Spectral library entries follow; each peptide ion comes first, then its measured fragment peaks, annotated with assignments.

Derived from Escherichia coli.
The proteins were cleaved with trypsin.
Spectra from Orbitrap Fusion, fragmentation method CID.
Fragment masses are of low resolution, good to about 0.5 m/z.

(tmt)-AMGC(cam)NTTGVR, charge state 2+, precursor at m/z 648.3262
230.08 14
273.18 6 a(1)
301.15 12 b(1)
314.25 4
331.16 4 y(3)
376.27 12
404.07 5
432.38 25
447.21 11
465.25 13
474.03 7
484.15 7
489.21 5 b(3)
502.55 8
533.35 5 y(5)
576.27 9
595.32 6
602.63 6
603.20 5
611.61 3
613.46 4
617.12 10
617.72 5
618.27 5
621.19 11 a(4)
624.31 3
625.34 8
626.21 33
627.09 17
628.24 5
630.34 14 y(6)-17
631.27 7
633.19 6
639.40 89 parent-18^2+
640.52 7
666.34 4
673.34 3
687.30 4
763.26 9 b(5)
776.37 12
807.37 4 y(7)
813.07 5
820.31 6
836.44 3
846.47 6
864.32 37 y(8)
865.51 5 y(8) M+1
884.17 3
892.95 19
894.22 3
902.26 4
921.35 4
965.48 22 b(7)
995.40 39 y(9)
996.37 6 y(9) M+1
1022.53 22 b(8)
1066.38 20
1093.43 6
1120.34 7
1121.45 28 b(9)
1122.41 5 b(9) M+1
1137.47 100
1138.39 14
1139.48 7
Posterior probability: 0.99

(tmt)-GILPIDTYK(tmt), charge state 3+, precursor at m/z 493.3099
305.77 28 b(4)^2+
320.67 9 y(3)^2+
332.08 6
358.17 5
362.19 6 b(5)^2+
369.25 50
375.10 13
376.26 88 y(1)
377.31 10 y(1) M+1
378.26 14 y(4)^2+
401.67 7
408.12 6
419.79 12 b(6)^2+
436.59 23
440.11 5
443.58 9
444.25 7
450.25 5
452.52 7
457.19 6
457.95 6
465.28 8
468.76 5
470.33 46 b(7)^2+
471.40 12
472.50 7
473.30 6
474.19 10
475.13 17
476.29 11
478.12 7
478.66 9
479.29 77
481.15 19
483.20 8 y(6)^2+
484.36 44
486.06 11
487.25 100 parent-18^3+
488.22 9
513.25 23 b(3)
514.26 8 b(3) M+1
517.30 5
528.95 8
539.38 26 y(2)
542.92 70 b(8)-18^2+
544.07 9
551.76 35 b(8)^2+
552.48 12
554.21 11
554.83 6
610.23 8 b(4)
611.17 11
613.00 9
622.16 13
640.32 8 y(3)
654.41 6
723.47 36 b(5)
724.63 9 b(5) M+1
737.43 20
738.39 6
741.30 6
838.58 8 b(6)
872.39 20
963.46 7
Posterior probability: 0.99

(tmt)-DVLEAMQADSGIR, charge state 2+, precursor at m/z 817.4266
345.14 10 y(3) or b(1)
416.28 3 a(2)
432.27 66 y(4)
444.09 6 b(2)
529.34 4 a(3)
545.21 5
547.36 8 y(5)
557.41 7 b(3)
661.28 3
686.37 19 b(4)
688.41 4
704.31 3
720.47 4
721.75 3
746.33 4 y(7)
757.46 11 b(5)
763.62 3
771.37 3
772.31 4
773.37 4
774.56 12
781.83 4
784.32 4
785.23 9
786.20 5
787.36 11
789.45 6
790.41 4
793.57 4
794.64 7
795.95 14
799.55 14
800.48 4
802.26 9
804.67 5
805.54 6
808.48 37 parent-18^2+
857.47 3
861.30 4
877.73 4
888.37 11 b(6)
905.42 3
930.48 4 y(9)-18
931.35 4 y(9)-17
948.41 13 y(9)
949.39 4 y(9) M+1
977.52 5
1016.53 13 b(7)
1046.56 3
1053.43 3
1077.45 7 y(10)
1087.69 14 b(8)
1090.50 6
1105.57 6
1138.44 5
1190.47 9 y(11)
1202.54 100 b(9)
1203.48 9 b(9) M+1
1289.57 12 y(12) or b(10)
1290.72 4
1404.55 3
1459.69 4 b(12)
1475.73 21
1476.65 4
Posterior probability: 0.99

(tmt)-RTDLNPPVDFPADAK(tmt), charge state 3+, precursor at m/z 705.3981
376.21 18 y(1)
447.15 17 y(2)
463.74 10 b(6)^2+
464.53 9
523.37 7
547.06 9
558.88 27
560.04 10
562.10 20 b(8)^2+ or y(3)
619.29 100 b(9)^2+
619.99 23
633.29 11 y(4)
634.05 11
643.53 27 y(10)^2+
652.42 9
659.16 37
660.91 8
670.01 7
672.23 11
673.18 7
678.57 8
682.42 15
684.03 42 b(10)-18^2+
689.03 8
689.71 17
690.41 7
691.00 10
692.79 31 b(10)^2+
693.37 12
694.41 9
696.30 24
730.35 25 y(5)
731.66 10
749.23 10
757.34 7 y(12)^2+
765.16 7
765.87 21
776.64 8
782.25 7
787.73 8
797.30 8
805.17 7
814.76 23
826.15 12
829.38 18 b(5)
830.53 11 b(5) M+1
834.31 16 b(13)^2+
834.92 10
857.54 7
863.44 13
869.47 11
877.47 36 y(6)
878.42 9 y(6) M+1
881.41 9
887.57 24
927.44 7
928.42 11
943.13 8
950.48 27
969.66 8
978.55 39
992.58 7 y(7)
997.50 7
1251.60 8
Posterior probability: 0.99

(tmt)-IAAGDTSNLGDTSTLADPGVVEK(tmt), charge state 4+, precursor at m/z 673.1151
376.27 68 y(1)
429.53 30
442.11 60
487.13 26
505.25 62 y(2)
506.32 28 y(2) M+1
522.37 27 y(8)^2+
523.26 27
537.07 63
565.98 30
570.17 25
579.47 22
586.45 24 y(3)-18
601.02 22
604.32 51 y(3)
605.29 36
607.55 72
622.40 39
629.08 27
629.79 31
630.82 30
640.92 37
645.39 70
646.35 22
652.05 39
653.33 39
655.31 54
656.28 32
657.59 50 b(5)
659.29 79
661.68 74
662.72 34
664.46 100
665.41 24
690.37 29
696.56 24
717.38 32
723.16 34
729.40 30
736.52 24
758.57 39 b(6) or b(14)-18^2+
772.46 31
776.30 38
781.11 21 y(13)^2+
809.95 26
814.71 25
815.52 86
825.28 22
836.42 31
841.70 28
845.51 22 b(7)
856.50 27
857.62 41 y(6)
859.87 50 b(16)^2+
870.93 35
900.90 61
904.41 75
905.39 31
930.63 37
936.48 45
970.46 24
1043.71 34 y(8) or b(20)^2+
1044.52 24
1213.64 24
Posterior probability: 0.99